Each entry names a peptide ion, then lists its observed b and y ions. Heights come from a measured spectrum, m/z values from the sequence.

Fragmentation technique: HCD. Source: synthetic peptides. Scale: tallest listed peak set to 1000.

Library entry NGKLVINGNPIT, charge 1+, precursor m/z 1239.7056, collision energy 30
910.51 [1000] [b9],
625.40 [962] [b6],
512.32 [938] [b5],
413.25 [729] [b4],
1120.65 [494] [b11],
330.20 [391] [y3],
739.45 [380] [b7],
796.47 [328] [b8],
728.39 [283] [y7],
300.17 [226] [b3]

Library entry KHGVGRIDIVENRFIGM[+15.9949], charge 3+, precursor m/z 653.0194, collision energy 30
846.45 [1000] [y15^2],
768.40 [780] [y13^2],
914.98 [390] [y16^2],
266.16 [171] [b2],
166.05 [139] [y1],
432.25 [118] [b8^2],
817.94 [87] [y14^2],
1094.57 [86] [y9],
223.07 [85] [y2],
882.41 [77] [y7],
753.37 [64] [y6],
981.48 [36] [y8],
538.32 [33] [b10^2],
896.50 [33] [b16^2],
602.84 [32] [b11^2],
867.99 [29] [b15^2],
639.33 [27] [y5],
323.18 [17] [b3]

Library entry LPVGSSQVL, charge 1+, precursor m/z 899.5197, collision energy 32
669.36 [1000] [b7],
768.43 [875] [b8],
786.44 [774] [y8],
211.14 [718] [b2],
367.23 [497] [b4],
454.27 [419] [b5],
310.21 [277] [b3],
541.30 [165] [b6],
590.31 [102] [y6],
132.10 [85] [y1],
231.17 [67] [y2],
359.23 [64] [y3],
689.38 [56] [y7]

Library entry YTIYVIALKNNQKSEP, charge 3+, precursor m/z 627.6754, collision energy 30
265.12 [1000] [b2],
752.41 [959] [y13^2],
621.35 [781] [y11^2],
808.95 [718] [y14^2],
670.88 [643] [y12^2],
116.07 [631] [y1],
529.29 [496] [y9^2],
378.20 [308] [b3],
564.80 [283] [y10^2],
859.48 [283] [y15^2],
1128.60 [249] [y10],
753.42 [225] [b6],
1057.56 [214] [y9],
944.48 [198] [y8],
816.38 [161] [y7],
460.24 [124] [y4],
1241.68 [123] [y11],
541.27 [120] [b4],
472.74 [104] [y8^2],
702.34 [98] [y6],
332.15 [80] [y3],
640.33 [63] [b5],
245.11 [55] [y2],
588.30 [54] [y5]

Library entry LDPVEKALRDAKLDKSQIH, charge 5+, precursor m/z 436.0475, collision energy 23
229.12 [1000] [b2],
347.20 [548] [y9^3],
584.66 [460] [y15^3],
617.69 [354] [y16^3],
156.08 [337] [y1],
569.32 [199] [b10^2],
498.95 [143] [y13^3],
484.25 [131] [y4],
541.65 [122] [y14^3],
446.26 [119] [b12^3],
420.73 [113] [y7^2],
612.35 [98] [y5],
520.30 [93] [y9^2],
306.68 [87] [y5^2],
636.69 [57] [b17^3],
475.27 [41] [y12^3],
668.88 [38] [b12^2],
326.17 [37] [b3],
364.19 [32] [y6^2],
727.37 [32] [y6],
269.16 [30] [y2],
242.63 [28] [y4^2],
650.04 [22] [y17^3],
397.22 [14] [y3],
280.82 [13] [y7^3],
323.52 [11] [y8^3],
554.28 [11] [b5],
840.46 [11] [y7],
425.24 [10] [b4]

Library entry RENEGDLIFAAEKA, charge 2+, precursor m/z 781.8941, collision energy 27
1345.64 [1000] [b12],
927.45 [774] [b8],
218.15 [771] [y2],
1216.60 [554] [b11],
573.28 [516] [b10^2],
537.76 [456] [b9^2],
1145.56 [437] [b10],
1074.52 [414] [b9],
701.28 [351] [b6],
814.37 [285] [b7],
418.23 [265] [y4],
636.34 [258] [y6],
464.23 [256] [b8^2],
489.27 [232] [y5],
489.27 [232] [y9^2],
347.19 [229] [y3],
608.80 [142] [b11^2],
529.24 [119] [b4],
862.50 [107] [y8],
737.37 [92] [b13^2],
407.69 [54] [b7^2],
673.32 [47] [b12^2],
749.42 [43] [y7],
1034.55 [31] [y10]

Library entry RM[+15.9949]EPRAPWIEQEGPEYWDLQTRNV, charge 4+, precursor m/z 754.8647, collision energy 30
911.93 [1000] [b15^2],
798.88 [725] [b13^2],
845.45 [541] [y7],
993.46 [484] [b16^2],
617.34 [408] [y5],
489.28 [338] [y4],
770.37 [326] [b12^2],
730.42 [321] [y6],
1031.53 [286] [y8],
705.85 [188] [b11^2],
577.30 [179] [b9^2],
641.82 [171] [b10^2],
1144.02 [159] [b18^2],
388.23 [120] [y3],
929.11 [110] [b22^3],
1194.59 [86] [y9],
433.19 [81] [b3],
232.13 [69] [y2],
967.12 [47] [b23^3],
724.67 [46] [b17^3],
520.76 [44] [b8^2],
710.85 [40] [y11^2],
1086.50 [37] [b17^2],
516.27 [30] [y8^2],
365.71 [27] [y6^2],
513.92 [27] [b12^3],
1200.56 [26] [b19^2],
608.29 [25] [b15^3],
532.92 [24] [b13^3],
757.38 [20] [b6],
565.28 [19] [b14^3],
597.80 [18] [y9^2],
1420.69 [17] [y11],
118.09 [16] [y1],
1323.63 [16] [y10],
428.22 [15] [b10^3],
763.01 [15] [b18^3],
662.64 [12] [b16^3],
379.19 [10] [b6^2],
470.90 [8] [b11^3],
343.67 [8] [b5^2],
309.17 [7] [y5^2]

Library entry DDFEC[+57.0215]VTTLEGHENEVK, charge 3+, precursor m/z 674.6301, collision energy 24
758.36 [1000] [y13^2],
822.88 [799] [y14^2],
628.81 [450] [y11^2],
896.41 [396] [y15^2],
678.34 [360] [y12^2],
231.06 [275] [b2],
378.13 [201] [b3],
812.39 [176] [y7],
578.29 [138] [y10^2],
147.11 [134] [y1],
507.17 [126] [b4],
1256.61 [87] [y11],
246.18 [85] [y2],
618.31 [85] [y5],
941.43 [83] [y8],
527.76 [59] [y9^2]

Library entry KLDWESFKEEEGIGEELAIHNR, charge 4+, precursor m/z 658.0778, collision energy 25
953.94 [1000] [b16^2],
610.34 [982] [y5],
426.22 [831] [y3],
539.30 [771] [y4],
575.29 [763] [y15^3],
834.40 [653] [y21^3],
796.71 [543] [y20^3],
362.22 [495] [y6^2],
906.44 [427] [b7],
672.34 [401] [b5],
519.77 [380] [y9^2],
305.67 [340] [y5^2],
723.43 [325] [y6],
798.39 [323] [y14^2],
889.42 [315] [b15^2],
796.39 [304] [b13^2],
289.16 [295] [y2],
270.16 [293] [y4^2],
604.82 [283] [y11^2],
646.81 [268] [b10^2],
653.33 [264] [y17^3],
733.87 [251] [y13^2],
669.34 [231] [y12^2],
213.61 [223] [y3^2],
357.21 [220] [b3],
1010.48 [218] [b17^2],
696.34 [217] [y18^3],
426.74 [205] [y7^2],
1046.00 [186] [b18^2],
852.47 [183] [y7],
781.05 [144] [b20^3],
636.30 [141] [b16^3],
582.29 [139] [b9^2],
491.26 [132] [y8^2],
759.37 [130] [b6],
242.19 [130] [b2],
711.33 [114] [b11^2],
739.84 [112] [b12^2],
697.67 [103] [b18^3],
1034.53 [101] [b8],
1038.53 [98] [y9],
175.12 [82] [y1],
624.31 [81] [y16^3],
532.59 [79] [y14^3],
543.29 [61] [b4],
517.77 [57] [b8^2]

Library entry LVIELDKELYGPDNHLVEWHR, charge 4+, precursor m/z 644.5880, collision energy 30
788.40 [1000] [y19^3],
213.16 [355] [b2],
680.33 [289] [y11^2],
750.70 [230] [y18^3],
761.86 [219] [y12^2],
726.37 [180] [y5],
707.69 [131] [y17^3],
651.82 [117] [y10^2],
627.30 [102] [y4],
818.40 [101] [y13^2],
821.42 [97] [y20^3],
545.78 [87] [y8^2],
175.12 [80] [y1],
839.45 [68] [y6],
940.53 [63] [b8],
434.88 [41] [y10^3],
946.97 [40] [y15^2],
1061.03 [39] [y17^2],
326.24 [37] [b3],
498.26 [34] [y3],
1053.62 [31] [b9],
631.65 [27] [y15^3],
488.76 [26] [y7^2],
312.18 [24] [y2],
455.29 [24] [b4],
508.24 [21] [y12^3],
326.18 [20] [y7^3]

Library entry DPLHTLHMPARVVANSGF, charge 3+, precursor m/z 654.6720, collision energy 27
166.09 [1000] [y1],
898.96 [393] [b17^2],
407.71 [259] [b7^2],
223.11 [242] [y2],
826.94 [190] [b15^2],
769.92 [158] [b14^2],
750.39 [131] [y14^2],
1017.55 [125] [y10],
870.45 [125] [b16^2],
473.23 [120] [b8^2],
814.42 [118] [b7],
734.40 [81] [b13^2],
310.14 [78] [y3],
643.33 [71] [y12^2],
945.46 [50] [b8],
818.92 [46] [y15^2],
677.36 [45] [b6],
509.28 [43] [y10^2],
684.86 [42] [b12^2],
875.46 [33] [y16^2],
635.33 [32] [b11^2],
463.23 [29] [b4],
213.09 [28] [b2],
104.05 [28] [Imm-M]